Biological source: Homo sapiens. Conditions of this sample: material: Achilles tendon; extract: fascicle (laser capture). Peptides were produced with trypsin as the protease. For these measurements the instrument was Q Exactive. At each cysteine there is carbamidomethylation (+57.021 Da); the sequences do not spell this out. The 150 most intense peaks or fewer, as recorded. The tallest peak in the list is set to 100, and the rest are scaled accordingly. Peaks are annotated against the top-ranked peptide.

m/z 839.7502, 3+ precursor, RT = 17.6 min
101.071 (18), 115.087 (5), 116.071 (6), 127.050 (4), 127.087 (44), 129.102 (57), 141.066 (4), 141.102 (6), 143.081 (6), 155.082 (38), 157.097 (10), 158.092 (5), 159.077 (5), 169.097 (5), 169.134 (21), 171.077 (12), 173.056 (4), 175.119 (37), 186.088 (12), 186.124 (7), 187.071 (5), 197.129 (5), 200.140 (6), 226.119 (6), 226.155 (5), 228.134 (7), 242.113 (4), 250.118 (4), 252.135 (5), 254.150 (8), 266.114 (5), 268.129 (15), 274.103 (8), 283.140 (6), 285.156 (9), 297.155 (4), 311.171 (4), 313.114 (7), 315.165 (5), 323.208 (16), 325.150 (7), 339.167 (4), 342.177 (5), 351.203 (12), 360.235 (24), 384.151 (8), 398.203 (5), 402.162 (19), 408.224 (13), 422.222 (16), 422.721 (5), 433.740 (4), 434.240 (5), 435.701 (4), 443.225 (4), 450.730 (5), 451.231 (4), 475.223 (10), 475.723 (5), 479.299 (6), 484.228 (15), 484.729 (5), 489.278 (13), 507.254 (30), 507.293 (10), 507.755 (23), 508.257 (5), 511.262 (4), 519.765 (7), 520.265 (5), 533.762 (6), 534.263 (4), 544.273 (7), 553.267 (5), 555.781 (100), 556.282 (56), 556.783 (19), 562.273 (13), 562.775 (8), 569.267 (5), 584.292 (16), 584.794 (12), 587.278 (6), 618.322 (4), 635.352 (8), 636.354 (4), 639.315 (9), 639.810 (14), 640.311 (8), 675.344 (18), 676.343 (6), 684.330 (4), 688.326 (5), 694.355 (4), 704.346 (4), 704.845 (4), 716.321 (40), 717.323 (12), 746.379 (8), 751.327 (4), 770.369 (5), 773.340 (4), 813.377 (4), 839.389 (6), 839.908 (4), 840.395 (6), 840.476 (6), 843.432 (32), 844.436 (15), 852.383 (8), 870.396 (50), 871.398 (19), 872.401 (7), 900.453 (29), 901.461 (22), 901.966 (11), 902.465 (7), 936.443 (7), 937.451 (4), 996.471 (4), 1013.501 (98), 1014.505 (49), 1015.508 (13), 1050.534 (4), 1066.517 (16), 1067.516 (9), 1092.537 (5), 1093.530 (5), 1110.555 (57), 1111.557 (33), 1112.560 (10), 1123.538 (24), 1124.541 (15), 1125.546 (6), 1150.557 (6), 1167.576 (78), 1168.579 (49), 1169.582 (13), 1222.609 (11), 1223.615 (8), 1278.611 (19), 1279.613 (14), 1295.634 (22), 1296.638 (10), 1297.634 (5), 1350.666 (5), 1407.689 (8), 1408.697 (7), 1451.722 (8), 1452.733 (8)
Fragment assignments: 175.119 = y1 +R | 360.235 = y3 +GK | 489.278 = y4 +E | 618.322 = y5 +E | 675.344 = y6 +G | 746.379 = y7 +A | 843.432 = y8 +P | 422.222 = y8^2 | 900.453 = y9 +G | 450.730 = y9^2 | 1013.501 = y10 +P(ox) | 507.254 = y10^2 | 1110.555 = y11 +P | 555.781 = y11^2 | 1167.576 = y12 +G | 584.292 = y12^2 | 1295.634 = y13 +Q | 1451.722 = y15 +GV | 173.056 = b2 +GD | 274.103 = b3 +T | 402.162 = b5 +GA | 587.278 = b7 +KG | 716.321 = b8 +E | 813.377 = b9 +P | 870.396 = b10 +G | 435.701 = b10^2 | 484.228 = b11^2 +P | 1066.517 = b12 +V | 533.762 = b12^2 | 1123.538 = b13 +G | 562.273 = b13^2 | 1222.609 = b14 +V | 1350.666 = b15 +Q | 1407.689 = b16 +G | 704.346 = b16^2 | 158.092 = y1-NH3 | 996.471 = y10-NH3 | 1092.537 = y11-H2O | 1093.530 = y11-NH3 | 1150.557 = y12-NH3 | 1278.611 = y13-NH3 | 639.315 = y13-H2O^2 | 639.810 = y13-NH3^2 | 313.114 = b4-H2O | 384.151 = b5-H2O | 569.267 = b7-H2O | 852.383 = b10-H2O | 475.223 = b11-H2O^2 | 553.267 = b13-H2O^2 | 688.326 = a8 | 127.087 = internal PG-CO | 129.102 = internal VG-CO | 141.066 = internal TG-H2O | 141.102 = internal PA-CO | 143.081 = internal P(ox)G-CO | 155.082 = internal PG | 157.097 = internal VG | 159.077 = internal TG | 169.097 = internal PA | 169.134 = internal PV-CO | 171.077 = internal P(ox)G | 186.088 = internal QG | 186.124 = internal KG | 187.071 = internal GE | 197.129 = internal PV | 200.140 = internal AK | 226.119 = internal GPA | 228.134 = internal VQ | 252.135 = internal PGP | 254.150 = internal GPV | 268.129 = internal GPP(ox) | 283.140 = internal QGP | 285.156 = internal GVQ | 297.155 = internal KGE-H2O | 311.171 = internal GPVG | 315.165 = internal KGE | 325.150 = internal GPP(ox)G | 339.167 = internal P(ox)GPA | 342.177 = internal GVQG | 351.203 = internal PGPV | 408.224 = internal PGPVG | 507.293 = internal PGPVGV | 101.071 = immonium Q | 422.721 = y8^2 isotope | 451.231 = y9^2 isotope | 475.723 = b11-H2O^2 isotope | 484.729 = b11^2 isotope | 507.755 = y10^2 isotope | 508.257 = y10^2 2nd isotope | 534.263 = b12^2 isotope | 556.282 = y11^2 isotope | 556.783 = y11^2 2nd isotope | 562.775 = b13^2 isotope | 584.794 = y12^2 isotope | 640.311 = y13-NH3^2 isotope | 676.343 = y6 isotope | 704.845 = b16^2 isotope | 717.323 = b8 isotope | 844.436 = y8 isotope | 871.398 = b10 isotope | 872.401 = b10 2nd isotope | 901.461 = y9 isotope | 902.465 = y9 2nd isotope | 1014.505 = y10 isotope | 1015.508 = y10 2nd isotope | 1067.516 = b12 isotope | 1111.557 = y11 isotope | 1112.560 = y11 2nd isotope | 1124.541 = b13 isotope | 1125.546 = b13 2nd isotope | 1168.579 = y12 isotope | 1169.582 = y12 2nd isotope | 1223.615 = b14 isotope | 1279.613 = y13-NH3 isotope | 1296.638 = y13 isotope | 1297.634 = y13 2nd isotope | 1408.697 = b16 isotope | 1452.733 = y15 isotope
Potential peptides:
  GDTGAKGEPGPVGVQGPP(ox)GPAGEEGKR - 90%
Protein match: Collagen alpha-1(I) chain (COL1A1, P02452)
Location: 443-469
Species: Homo sapiens
Observed mass: 2516.229 Da
Residues the ladder does not order: G1-D2, G4-A5, K6-G7, G25-K26